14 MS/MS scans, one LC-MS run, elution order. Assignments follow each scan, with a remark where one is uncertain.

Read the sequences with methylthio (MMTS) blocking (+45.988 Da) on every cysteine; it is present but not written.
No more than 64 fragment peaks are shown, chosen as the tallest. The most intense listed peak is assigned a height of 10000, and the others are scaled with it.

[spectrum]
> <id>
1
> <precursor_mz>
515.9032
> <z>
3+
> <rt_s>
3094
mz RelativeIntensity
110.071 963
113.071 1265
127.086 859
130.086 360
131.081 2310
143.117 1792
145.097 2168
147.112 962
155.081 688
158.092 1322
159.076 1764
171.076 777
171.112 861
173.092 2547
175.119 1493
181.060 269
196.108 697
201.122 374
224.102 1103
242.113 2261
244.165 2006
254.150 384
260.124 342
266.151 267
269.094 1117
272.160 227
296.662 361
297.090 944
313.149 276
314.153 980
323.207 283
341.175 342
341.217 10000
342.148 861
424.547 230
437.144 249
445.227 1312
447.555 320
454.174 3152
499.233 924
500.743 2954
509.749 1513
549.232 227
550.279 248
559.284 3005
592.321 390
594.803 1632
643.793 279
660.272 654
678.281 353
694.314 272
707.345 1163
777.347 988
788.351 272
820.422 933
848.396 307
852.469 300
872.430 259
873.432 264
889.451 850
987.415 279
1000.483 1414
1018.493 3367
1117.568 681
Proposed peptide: ASTAVES[Phospho]LDNHPPK
Match confidence: 0.99
Chemical formula: C62H101N18O26P; Species: Saccharomyces cerevisiae; Order taken from the database: A1-S2, A4-S7, N10-H11
Peak annotations:
m/z 110.07: imm(H)
m/z 130.09: y1-NH3
m/z 131.08: a2
m/z 145.10: int TA-CO
m/z 147.11: y1
m/z 155.08: int TA-H2O
m/z 159.08: b2
m/z 171.11: y3++
m/z 173.09: int TA
m/z 242.11: b3-H2O
m/z 244.17: y2
m/z 254.15: int TAV-H2O
m/z 260.12: b3
m/z 272.16: int TAV
m/z 296.66: y5++
m/z 313.15: b4-H2O
m/z 323.21: y3-H2O
m/z 341.22: y3
m/z 445.23: y8-H3PO4++
m/z 509.75: y9-H3PO4++
m/z 559.28: y10-H3PO4++
m/z 592.32: y5
m/z 594.80: y11-H3PO4++
m/z 643.79: y11++
m/z 694.31: y12++
m/z 707.35: y6
m/z 820.42: y7
m/z 889.45: y8-H3PO4
m/z 1018.49: y9-H3PO4
m/z 1117.57: y10-H3PO4

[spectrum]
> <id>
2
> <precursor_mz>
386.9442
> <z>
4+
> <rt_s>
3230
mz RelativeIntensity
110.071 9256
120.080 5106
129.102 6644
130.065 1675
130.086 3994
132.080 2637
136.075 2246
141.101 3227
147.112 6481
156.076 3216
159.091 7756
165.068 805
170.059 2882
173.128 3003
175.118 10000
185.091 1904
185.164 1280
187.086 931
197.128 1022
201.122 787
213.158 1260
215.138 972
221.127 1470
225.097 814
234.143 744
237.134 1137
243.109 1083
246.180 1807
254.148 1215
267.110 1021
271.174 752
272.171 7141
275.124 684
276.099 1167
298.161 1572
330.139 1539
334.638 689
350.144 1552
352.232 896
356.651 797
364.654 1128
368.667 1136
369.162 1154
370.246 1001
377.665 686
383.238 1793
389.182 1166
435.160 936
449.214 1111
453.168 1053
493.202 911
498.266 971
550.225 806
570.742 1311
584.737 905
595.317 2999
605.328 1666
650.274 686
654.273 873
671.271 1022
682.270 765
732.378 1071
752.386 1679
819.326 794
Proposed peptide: LWNNFHHPDHVK at M+1
Match confidence: 0.95
Chemical formula: C72H98N22O17; Species: Saccharomyces cerevisiae; Order taken from the database: L1-H6
Peak annotations:
m/z 110.07: imm(H)
m/z 120.08: imm(F)
m/z 129.10: y1-H2O
m/z 130.09: y1-NH3
m/z 147.11: y1
m/z 159.09: imm(W)
m/z 246.18: y2
m/z 272.17: a2
m/z 298.16: y5++
m/z 350.14: int HPD
m/z 383.24: y3
m/z 449.21: int PDHV
m/z 498.27: y4
m/z 595.32: y5
m/z 732.38: y6

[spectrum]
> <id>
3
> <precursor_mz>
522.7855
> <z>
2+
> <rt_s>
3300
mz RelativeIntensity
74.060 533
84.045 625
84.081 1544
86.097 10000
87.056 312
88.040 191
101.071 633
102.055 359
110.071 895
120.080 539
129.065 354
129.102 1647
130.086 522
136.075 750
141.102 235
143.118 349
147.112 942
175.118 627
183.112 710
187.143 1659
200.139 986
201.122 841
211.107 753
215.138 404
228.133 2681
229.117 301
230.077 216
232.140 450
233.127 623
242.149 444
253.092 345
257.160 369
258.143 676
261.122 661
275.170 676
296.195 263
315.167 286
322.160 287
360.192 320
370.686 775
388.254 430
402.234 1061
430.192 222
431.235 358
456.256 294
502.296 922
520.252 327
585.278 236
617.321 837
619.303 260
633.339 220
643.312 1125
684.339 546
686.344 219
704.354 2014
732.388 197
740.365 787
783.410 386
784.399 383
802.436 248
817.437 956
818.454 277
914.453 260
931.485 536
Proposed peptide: INISN[Deamidated]NLQK
Match confidence: 0.95
Chemical formula: C44H77N13O16; Species: Saccharomyces cerevisiae; Order taken from the database: none
Peak annotations:
m/z 84.05: imm(Q-NH3)
m/z 84.08: imm(K-NH3)
m/z 86.10: imm(L/I)
m/z 87.06: imm(N)
m/z 101.07: imm(Q)
m/z 129.10: y1-H2O
m/z 130.09: y1-NH3
m/z 147.11: y1
m/z 183.11: int IS-H2O
m/z 200.14: a2
m/z 201.12: int IS
m/z 211.11: b2-NH3
m/z 228.13: b2
m/z 230.08: int N[Deamidated]N
m/z 242.15: int LQ
m/z 257.16: y2-H2O
m/z 258.14: y2-NH3
m/z 275.17: y2
m/z 315.17: int NIS
m/z 388.25: y3
m/z 430.19: int NISN[Deamidated]
m/z 502.30: y4
m/z 617.32: y5
m/z 686.34: y6-H2O
m/z 704.35: y6
m/z 817.44: y7
m/z 914.45: y8-NH3
m/z 931.49: y8

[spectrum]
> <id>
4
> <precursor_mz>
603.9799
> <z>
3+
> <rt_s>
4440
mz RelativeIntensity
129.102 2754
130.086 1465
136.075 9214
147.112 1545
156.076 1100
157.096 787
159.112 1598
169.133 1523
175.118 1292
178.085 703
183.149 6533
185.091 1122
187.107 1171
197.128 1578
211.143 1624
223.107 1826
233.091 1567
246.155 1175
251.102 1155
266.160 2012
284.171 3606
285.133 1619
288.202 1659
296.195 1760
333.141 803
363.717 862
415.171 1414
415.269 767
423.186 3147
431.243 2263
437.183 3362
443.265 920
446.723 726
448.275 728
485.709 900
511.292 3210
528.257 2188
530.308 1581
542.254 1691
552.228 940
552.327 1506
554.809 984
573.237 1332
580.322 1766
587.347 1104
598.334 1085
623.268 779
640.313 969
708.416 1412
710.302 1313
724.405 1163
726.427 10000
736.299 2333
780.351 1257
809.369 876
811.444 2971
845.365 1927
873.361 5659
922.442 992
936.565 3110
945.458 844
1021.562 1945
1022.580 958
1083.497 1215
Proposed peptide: YSAHNYHPLPVVFHK at M+1
Match confidence: 0.99
Chemical formula: C87H121N23O20; Species: Saccharomyces cerevisiae; Order taken from the database: Y1-S2, A3-N5, P10-V11
Peak annotations:
m/z 129.10: y1-H2O
m/z 130.09: y1-NH3
m/z 136.08: imm(Y)
m/z 147.11: y1
m/z 169.13: int PV-CO
m/z 183.15: int PL-CO
m/z 197.13: int PV
m/z 211.14: int PL
m/z 223.11: a2
m/z 233.09: b2-H2O
m/z 251.10: b2
m/z 266.16: y2-H2O
m/z 284.17: y2
m/z 285.13: int FH
m/z 296.20: int PVV
m/z 363.72: y6++
m/z 415.17: int HNY
m/z 431.24: y3
m/z 437.18: b7++
m/z 443.27: int PVVF
m/z 485.71: b8++
m/z 530.31: y4
m/z 542.25: b9++
m/z 552.23: int HNYH
m/z 573.24: b5
m/z 580.32: int PVVFH
m/z 640.31: b11++
m/z 726.43: y6
m/z 736.30: b6
m/z 845.37: a7
m/z 873.36: b7
m/z 936.57: y8
m/z 1083.50: b9

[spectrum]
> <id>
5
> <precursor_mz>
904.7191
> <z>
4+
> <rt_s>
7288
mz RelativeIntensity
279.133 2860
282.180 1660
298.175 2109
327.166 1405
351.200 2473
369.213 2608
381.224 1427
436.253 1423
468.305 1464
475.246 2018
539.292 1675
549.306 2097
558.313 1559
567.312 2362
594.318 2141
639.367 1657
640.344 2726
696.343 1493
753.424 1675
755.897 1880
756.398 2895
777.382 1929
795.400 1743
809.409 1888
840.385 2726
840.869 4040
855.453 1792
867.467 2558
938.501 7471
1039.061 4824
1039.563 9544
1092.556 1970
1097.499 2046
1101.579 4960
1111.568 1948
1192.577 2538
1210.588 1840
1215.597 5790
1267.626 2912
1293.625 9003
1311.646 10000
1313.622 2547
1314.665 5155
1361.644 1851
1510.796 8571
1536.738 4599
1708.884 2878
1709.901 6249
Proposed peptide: NSPAFPTHSASITPQPLASPTPVVNYANITSAHPK at M+3
Match confidence: 0.90
Chemical formula: C162H250N44O50; Species: Saccharomyces cerevisiae; Order taken from the database: N1-S11, P14-Q15, P16-S19, P20-T21, P22-V23, S31-A32, H33-K35
Peak annotations:
m/z 282.18: int PLA
m/z 298.18: int TPV
m/z 327.17: int TPQ
m/z 369.21: int PLAS
m/z 381.22: y3
m/z 436.25: int PQPL
m/z 539.29: y5
m/z 567.31: int PLASPT
m/z 640.34: y6
m/z 696.34: b14-NH3++
m/z 753.42: y7
m/z 755.90: y14++
m/z 756.40: y14++ iso1
m/z 867.47: y8
m/z 938.50: y9
m/z 1039.06: y20++
m/z 1039.56: y20++ iso1
m/z 1097.50: b11
m/z 1101.58: y10
m/z 1192.58: b12-H2O
m/z 1210.59: b12
m/z 1215.60: y11
m/z 1293.63: b13-H2O
m/z 1311.65: b13
m/z 1314.67: y12
m/z 1510.80: y14
m/z 1536.74: b15
m/z 1708.88: y16
m/z 1709.90: y16 iso1

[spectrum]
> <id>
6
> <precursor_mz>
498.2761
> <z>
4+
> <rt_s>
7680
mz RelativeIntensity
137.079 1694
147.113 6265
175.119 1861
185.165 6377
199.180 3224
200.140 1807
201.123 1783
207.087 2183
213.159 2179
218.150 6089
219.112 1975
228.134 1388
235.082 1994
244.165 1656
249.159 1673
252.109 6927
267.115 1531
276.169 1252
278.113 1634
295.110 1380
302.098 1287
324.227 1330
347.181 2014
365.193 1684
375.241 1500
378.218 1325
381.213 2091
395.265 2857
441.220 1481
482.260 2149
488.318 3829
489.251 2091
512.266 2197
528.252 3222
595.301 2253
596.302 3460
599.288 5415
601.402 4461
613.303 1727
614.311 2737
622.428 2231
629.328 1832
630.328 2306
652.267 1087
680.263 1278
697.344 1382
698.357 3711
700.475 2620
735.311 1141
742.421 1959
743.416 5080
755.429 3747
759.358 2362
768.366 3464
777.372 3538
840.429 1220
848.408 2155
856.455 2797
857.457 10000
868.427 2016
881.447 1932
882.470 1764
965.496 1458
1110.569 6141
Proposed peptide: VLIYNFKPMALVASHER at M+2
Match confidence: 0.98
Chemical formula: C92H146N24O23S; Species: Saccharomyces cerevisiae; Order taken from the database: V1-L2, I3-K7, P8-M9, A10-L11, H15-E16
Peak annotations:
m/z 175.12: y1
m/z 185.17: a2
m/z 213.16: b2
m/z 441.22: y3
m/z 528.25: y4
m/z 599.29: y5
m/z 698.36: y6
m/z 882.47: y8
m/z 1110.57: y10

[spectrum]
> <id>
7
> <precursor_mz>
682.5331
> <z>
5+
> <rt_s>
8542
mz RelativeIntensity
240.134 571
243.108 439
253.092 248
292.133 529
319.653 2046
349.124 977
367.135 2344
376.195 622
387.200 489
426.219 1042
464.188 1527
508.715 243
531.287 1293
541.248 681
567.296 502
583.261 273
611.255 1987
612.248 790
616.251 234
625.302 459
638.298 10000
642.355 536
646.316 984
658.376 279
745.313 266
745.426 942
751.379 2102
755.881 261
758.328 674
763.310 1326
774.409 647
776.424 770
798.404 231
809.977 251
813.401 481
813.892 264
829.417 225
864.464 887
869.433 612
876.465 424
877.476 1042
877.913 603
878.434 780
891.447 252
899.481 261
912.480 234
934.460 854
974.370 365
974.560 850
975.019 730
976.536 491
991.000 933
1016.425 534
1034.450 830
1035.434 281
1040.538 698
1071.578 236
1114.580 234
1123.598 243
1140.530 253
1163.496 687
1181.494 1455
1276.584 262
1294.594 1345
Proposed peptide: HDNPFFTDLNQVLIEDELKNHDKN[Deamidated]ELNR
Match confidence: 0.95
Chemical formula: C148H226N42O51; Species: Saccharomyces cerevisiae; Order taken from the database: H1-D2, T7-Q11, E17-K19, N20-D22, E25-R28
Peak annotations:
m/z 253.09: b2
m/z 349.12: b3-H2O
m/z 367.14: b3
m/z 464.19: b4
m/z 531.29: y4
m/z 583.26: a5
m/z 611.26: b5
m/z 646.32: y5
m/z 755.88: y12++
m/z 758.33: b6
m/z 774.41: y6
m/z 813.40: y13++
m/z 877.91: y14++
m/z 934.46: y15++
m/z 991.00: y16++
m/z 1040.54: y17++
m/z 1140.53: y9

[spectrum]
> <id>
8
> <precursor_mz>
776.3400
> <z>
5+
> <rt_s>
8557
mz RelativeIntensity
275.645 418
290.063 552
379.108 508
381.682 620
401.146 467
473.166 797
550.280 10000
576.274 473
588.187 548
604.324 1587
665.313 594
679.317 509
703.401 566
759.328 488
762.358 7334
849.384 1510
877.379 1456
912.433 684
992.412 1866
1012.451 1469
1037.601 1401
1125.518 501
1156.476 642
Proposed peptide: ASCAFYPHGLGHM[Oxidation]LGLDVHDVGGNPNYDDPDPMFR at M+1
Match confidence: 0.50
Peak annotations:
m/z 275.65: y4++
m/z 290.06: b3-H2O
m/z 379.11: b4
m/z 381.68: y6++
m/z 550.28: y4
m/z 665.31: y5
m/z 762.36: y6
m/z 877.38: y7
m/z 992.41: y8

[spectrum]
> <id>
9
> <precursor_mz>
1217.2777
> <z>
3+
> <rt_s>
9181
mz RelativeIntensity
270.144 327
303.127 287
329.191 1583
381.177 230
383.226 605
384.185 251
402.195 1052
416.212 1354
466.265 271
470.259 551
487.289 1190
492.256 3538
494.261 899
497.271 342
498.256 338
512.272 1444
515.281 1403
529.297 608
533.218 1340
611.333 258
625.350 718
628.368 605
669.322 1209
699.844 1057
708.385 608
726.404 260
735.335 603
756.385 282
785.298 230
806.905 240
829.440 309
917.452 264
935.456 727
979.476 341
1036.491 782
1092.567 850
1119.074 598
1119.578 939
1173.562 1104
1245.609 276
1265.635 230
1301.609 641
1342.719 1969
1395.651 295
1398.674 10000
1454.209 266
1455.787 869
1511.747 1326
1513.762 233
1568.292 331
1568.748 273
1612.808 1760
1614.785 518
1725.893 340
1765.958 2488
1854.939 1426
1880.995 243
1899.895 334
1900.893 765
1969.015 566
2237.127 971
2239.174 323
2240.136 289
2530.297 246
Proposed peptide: VSTNILNSYQYEPTAIEITLPGAHTSIQDYPGR at M+1
Match confidence: 0.98
Chemical formula: C162H250N42O54; Species: Saccharomyces cerevisiae; Order taken from the database: V1-N4, Y9-E12, P13-I16, G22-A23, S26-I27, Q28-D29, P31-R33
Peak annotations:
m/z 270.14: b3-H2O
m/z 303.13: int STN
m/z 329.19: y3
m/z 383.23: int PTAI
m/z 384.19: b4-H2O
m/z 402.20: b4
m/z 416.21: y7-NH3++
m/z 487.29: a5
m/z 492.26: y4
m/z 497.27: b5-H2O
m/z 498.26: b5-NH3
m/z 512.27: int PTAIE
m/z 515.28: b5
m/z 611.33: b6-NH3
m/z 625.35: int PTAIEI
m/z 628.37: b6
m/z 699.84: y13++
m/z 735.34: y6
m/z 756.39: y14++
m/z 806.91: y15++
m/z 829.44: b8
m/z 917.45: y8-H2O
m/z 935.46: y8
m/z 1036.49: y9
m/z 1119.07: y21++
m/z 1119.58: y21++ iso1
m/z 1173.56: y10
m/z 1265.64: b11-H2O
m/z 1301.61: y12
m/z 1395.65: b12-NH3
m/z 1398.67: y13
m/z 1454.21: y26++
m/z 1511.75: y14
m/z 1612.81: y15
m/z 1725.89: y16
m/z 1854.94: y17
m/z 2237.13: y21

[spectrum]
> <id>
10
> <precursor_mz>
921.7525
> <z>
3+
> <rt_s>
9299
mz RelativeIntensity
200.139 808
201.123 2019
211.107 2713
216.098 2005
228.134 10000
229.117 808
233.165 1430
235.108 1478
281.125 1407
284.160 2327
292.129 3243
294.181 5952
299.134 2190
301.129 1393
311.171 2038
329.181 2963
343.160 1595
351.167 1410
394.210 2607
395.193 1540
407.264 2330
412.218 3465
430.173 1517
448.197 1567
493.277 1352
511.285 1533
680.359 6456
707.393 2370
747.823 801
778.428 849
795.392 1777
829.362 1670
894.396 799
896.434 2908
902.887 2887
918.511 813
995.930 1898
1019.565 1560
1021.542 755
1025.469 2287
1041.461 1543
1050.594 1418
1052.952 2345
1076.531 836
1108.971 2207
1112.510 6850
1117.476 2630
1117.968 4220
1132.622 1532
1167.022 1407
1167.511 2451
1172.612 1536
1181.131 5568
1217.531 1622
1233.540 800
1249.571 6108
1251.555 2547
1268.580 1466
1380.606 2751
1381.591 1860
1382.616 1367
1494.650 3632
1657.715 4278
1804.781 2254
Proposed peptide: LNTTVENWFYNMHSETDGSELFK at M+1
Match confidence: 0.99
Chemical formula: C123H176N30O41S; Species: Saccharomyces cerevisiae; Order taken from the database: L1-N2, G18-E20, F22-K23
Peak annotations:
m/z 200.14: a2
m/z 201.12: int TV
m/z 211.11: b2-NH3
m/z 216.10: int NT
m/z 228.13: b2
m/z 229.12: int VE
m/z 294.18: y2
m/z 301.13: int NW
m/z 311.17: b3-H2O
m/z 329.18: b3
m/z 343.16: int VEN
m/z 407.26: y3
m/z 412.22: b4-H2O
m/z 430.17: int ENW
m/z 448.20: int NWF
m/z 511.29: b5-H2O
m/z 680.36: y6
m/z 747.82: y13++
m/z 795.39: y7
m/z 829.36: y14++
m/z 896.43: y8
m/z 902.89: y15++
m/z 995.93: y16++
m/z 1025.47: y9
m/z 1052.95: y17++
m/z 1108.97: y18-NH3++
m/z 1112.51: y10
m/z 1117.48: y18++
m/z 1167.02: y19++
m/z 1217.53: y20++
m/z 1249.57: y11
m/z 1251.56: b10-NH3
m/z 1268.58: b10
m/z 1380.61: y12
m/z 1494.65: y13
m/z 1657.72: y14
m/z 1804.78: y15

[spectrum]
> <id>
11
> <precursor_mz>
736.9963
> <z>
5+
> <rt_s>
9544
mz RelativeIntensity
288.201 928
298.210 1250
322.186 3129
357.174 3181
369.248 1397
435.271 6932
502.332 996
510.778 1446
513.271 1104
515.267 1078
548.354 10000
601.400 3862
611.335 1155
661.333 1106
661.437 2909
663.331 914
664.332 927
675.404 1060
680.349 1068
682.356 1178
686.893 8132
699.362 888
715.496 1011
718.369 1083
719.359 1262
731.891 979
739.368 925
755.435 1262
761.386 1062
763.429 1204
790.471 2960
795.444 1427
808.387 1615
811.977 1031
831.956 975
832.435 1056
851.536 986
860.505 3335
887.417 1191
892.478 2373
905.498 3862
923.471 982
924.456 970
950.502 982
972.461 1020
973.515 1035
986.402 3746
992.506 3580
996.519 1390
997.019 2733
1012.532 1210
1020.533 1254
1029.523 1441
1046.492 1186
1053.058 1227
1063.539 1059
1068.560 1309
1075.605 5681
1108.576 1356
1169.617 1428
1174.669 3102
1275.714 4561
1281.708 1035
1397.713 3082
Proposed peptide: NLEAPLRDPIQEAQLSELHKDLTYDEIILFR at M+1
Match confidence: 0.85
Chemical formula: C165H263N43O52; Species: Saccharomyces cerevisiae; Order taken from the database: N1-E3, A4-Q14, S16-L18, D21-L22, F30-R31
Peak annotations:
m/z 322.19: y2
m/z 357.17: b3
m/z 435.27: y3
m/z 548.35: y4
m/z 661.44: y5
m/z 680.35: b12-NH3++
m/z 699.36: y11++
m/z 763.43: y12++
m/z 790.47: y6
m/z 831.96: y13++
m/z 905.50: y7
m/z 996.52: y16++
m/z 997.02: y16++ iso1
m/z 1053.06: y17++
m/z 1068.56: y8
m/z 1108.58: y28+++
m/z 1169.62: y9
m/z 1397.71: y11

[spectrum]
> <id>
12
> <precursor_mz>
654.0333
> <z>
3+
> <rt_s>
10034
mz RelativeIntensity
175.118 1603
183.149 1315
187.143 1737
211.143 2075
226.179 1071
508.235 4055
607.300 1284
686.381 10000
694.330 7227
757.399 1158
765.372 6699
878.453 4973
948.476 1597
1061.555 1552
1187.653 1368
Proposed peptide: DVFKEITDLLVPAELTR at M+1
Match confidence: 0.90
Chemical formula: C89H147N21O28; Species: Saccharomyces cerevisiae; Order taken from the database: D1-D8, L10-V11, P12-T16
Peak annotations:
m/z 175.12: y1
m/z 686.38: y6
m/z 948.48: b8
m/z 1061.56: b9

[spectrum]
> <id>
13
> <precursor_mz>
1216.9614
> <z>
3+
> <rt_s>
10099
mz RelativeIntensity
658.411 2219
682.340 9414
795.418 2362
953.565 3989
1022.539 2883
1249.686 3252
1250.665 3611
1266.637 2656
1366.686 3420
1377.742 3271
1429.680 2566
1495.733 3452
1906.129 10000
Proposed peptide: IITHSLDELNLQSWLNLYQTNENLISTFAEK at M+1
Match confidence: 0.50
Peak annotations:
m/z 682.34: y6
m/z 795.42: y7
m/z 1022.54: b9
m/z 1249.69: b11
m/z 1366.69: y12
m/z 1377.74: b12

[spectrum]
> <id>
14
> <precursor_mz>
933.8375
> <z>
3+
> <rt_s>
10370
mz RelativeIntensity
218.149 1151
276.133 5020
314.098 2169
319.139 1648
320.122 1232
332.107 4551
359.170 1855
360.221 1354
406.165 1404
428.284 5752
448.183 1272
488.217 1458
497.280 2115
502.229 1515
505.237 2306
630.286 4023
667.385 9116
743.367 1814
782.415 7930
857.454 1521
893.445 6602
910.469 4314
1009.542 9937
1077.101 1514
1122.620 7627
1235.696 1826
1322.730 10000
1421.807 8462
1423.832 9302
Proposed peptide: GDFQTVLISGFNVVSLLVQN[Deamidated]GLHNVK
Match confidence: 0.90
Chemical formula: C127H203N33O38; Species: Saccharomyces cerevisiae; Order taken from the database: G1-F3, T5-V13, G21-L22, N24-K26
Peak annotations:
m/z 276.13: int FQ
m/z 319.14: int GFN
m/z 320.12: b3
m/z 360.22: y3
m/z 448.18: b4
m/z 497.28: y4
m/z 630.29: b6-H2O
m/z 667.39: y6
m/z 743.37: b7-H2O
m/z 782.42: y7
m/z 893.45: y8-NH3
m/z 910.47: y8
m/z 1009.54: y9
m/z 1122.62: y10
m/z 1235.70: y11
m/z 1322.73: y12
m/z 1421.81: y13

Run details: Sample species: Saccharomyces cerevisiae. Sample details: material: whole cell lysate, affinity pulldown eluate; medium: YPD; time: mid-exponential phase. Enzyme: trypsin. The instrument was Q Exactive.